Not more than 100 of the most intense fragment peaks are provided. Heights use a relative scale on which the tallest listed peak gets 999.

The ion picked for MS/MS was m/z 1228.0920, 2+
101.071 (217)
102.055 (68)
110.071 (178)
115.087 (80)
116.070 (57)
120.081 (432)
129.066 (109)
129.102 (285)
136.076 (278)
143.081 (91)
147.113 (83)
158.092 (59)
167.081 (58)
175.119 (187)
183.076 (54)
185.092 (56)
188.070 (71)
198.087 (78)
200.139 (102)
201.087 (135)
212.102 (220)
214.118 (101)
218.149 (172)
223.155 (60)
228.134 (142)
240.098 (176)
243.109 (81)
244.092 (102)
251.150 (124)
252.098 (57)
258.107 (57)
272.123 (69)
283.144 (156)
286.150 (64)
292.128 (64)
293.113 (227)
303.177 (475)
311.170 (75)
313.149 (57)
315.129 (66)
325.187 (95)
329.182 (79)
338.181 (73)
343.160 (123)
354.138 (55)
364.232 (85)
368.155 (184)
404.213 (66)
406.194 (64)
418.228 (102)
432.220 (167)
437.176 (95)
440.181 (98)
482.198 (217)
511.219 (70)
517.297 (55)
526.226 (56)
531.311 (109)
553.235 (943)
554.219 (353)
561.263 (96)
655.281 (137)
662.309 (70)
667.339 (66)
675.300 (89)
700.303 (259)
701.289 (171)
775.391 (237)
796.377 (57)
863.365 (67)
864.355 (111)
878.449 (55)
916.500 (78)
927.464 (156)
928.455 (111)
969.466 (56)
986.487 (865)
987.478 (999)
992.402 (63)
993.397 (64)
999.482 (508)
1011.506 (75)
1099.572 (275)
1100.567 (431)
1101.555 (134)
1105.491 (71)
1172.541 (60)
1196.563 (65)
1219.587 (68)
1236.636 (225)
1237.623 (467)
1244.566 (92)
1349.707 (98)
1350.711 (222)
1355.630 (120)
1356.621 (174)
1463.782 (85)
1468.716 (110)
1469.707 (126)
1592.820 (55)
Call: no peptide assigned

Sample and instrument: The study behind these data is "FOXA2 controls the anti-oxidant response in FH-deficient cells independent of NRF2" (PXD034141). Sample from Mus musculus. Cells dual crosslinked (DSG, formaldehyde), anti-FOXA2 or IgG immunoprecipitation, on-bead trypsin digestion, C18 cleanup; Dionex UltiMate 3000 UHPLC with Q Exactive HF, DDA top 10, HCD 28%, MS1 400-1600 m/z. Experimental condition: strain: Fh1-/- clone 1 cell line; material: cells; genotype: Fh1 knockout; treatment: normal IgG pull-down; time: 48 hours culture; extract: RIME immunoprecipitation, on-bead tryptic digest. Proteins were cut into peptides with trypsin. Note that the data were acquired on Q Exactive HF with HCD fragmentation.